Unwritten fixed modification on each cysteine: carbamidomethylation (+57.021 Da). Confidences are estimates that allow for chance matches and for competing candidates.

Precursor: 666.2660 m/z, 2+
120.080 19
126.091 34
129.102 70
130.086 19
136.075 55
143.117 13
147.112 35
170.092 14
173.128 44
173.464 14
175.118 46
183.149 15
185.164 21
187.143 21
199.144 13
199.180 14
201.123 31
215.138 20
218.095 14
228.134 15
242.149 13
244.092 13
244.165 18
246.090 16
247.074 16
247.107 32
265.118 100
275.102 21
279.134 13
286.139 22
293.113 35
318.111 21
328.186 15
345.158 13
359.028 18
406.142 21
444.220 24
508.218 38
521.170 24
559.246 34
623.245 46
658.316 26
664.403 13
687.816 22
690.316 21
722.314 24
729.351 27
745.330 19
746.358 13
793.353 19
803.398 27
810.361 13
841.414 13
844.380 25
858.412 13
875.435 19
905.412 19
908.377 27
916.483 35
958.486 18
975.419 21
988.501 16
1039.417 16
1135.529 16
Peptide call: EYMDAVDGEM[Oxidation]R (99%)
Elemental formula: C53H82N14O22S2
Mass error: +0.4 ppm
Share of listed intensity explained: 44%
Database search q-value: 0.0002
Neutral mass: 1330.517 Da
Peak labels:
120.080 19 unassigned
126.091 34 unassigned
129.102 70 unassigned
130.086 19 unassigned
136.075 55 Y immonium
143.117 13 unassigned
147.112 35 unassigned
170.092 14 unassigned
173.128 44 unassigned
173.464 14 unassigned
175.118 46 y1
183.149 15 unassigned
185.164 21 unassigned
187.143 21 unassigned
199.144 13 unassigned
199.180 14 unassigned
201.123 31 unassigned
215.138 20 unassigned
218.095 14 unassigned
228.134 15 unassigned
242.149 13 unassigned
244.092 13 unassigned
244.165 18 unassigned
246.090 16 unassigned
247.074 16 unassigned
247.107 32 unassigned
265.118 100 a2
275.102 21 b2-18
279.134 13 unassigned
286.139 22 internal DAV
293.113 35 b2
318.111 21 internal MDA
328.186 15 unassigned
345.158 13 unassigned
359.028 18 unassigned
406.142 21 b3-18
444.220 24 y4-64
508.218 38 y4
521.170 24 b4-18
559.246 34 y5-64
623.245 46 y5
658.316 26 y6-64
664.403 13 unassigned
687.816 22 unassigned
690.316 21 unassigned
722.314 24 y6
729.351 27 y7-64
745.330 19 unassigned
746.358 13 unassigned
793.353 19 y7
803.398 27 unassigned
810.361 13 unassigned
841.414 13 unassigned
844.380 25 y8-64
858.412 13 unassigned
875.435 19 unassigned
905.412 19 unassigned
908.377 27 y8
916.483 35 unassigned
958.486 18 unassigned
975.419 21 y9-64
988.501 16 unassigned
1039.417 16 y9
1135.529 16 unassigned

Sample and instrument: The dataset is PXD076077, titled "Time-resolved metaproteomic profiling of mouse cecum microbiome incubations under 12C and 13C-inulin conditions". Peptides were produced with trypsin as the protease. Instrument and fragmentation method: Orbitrap Fusion, HCD.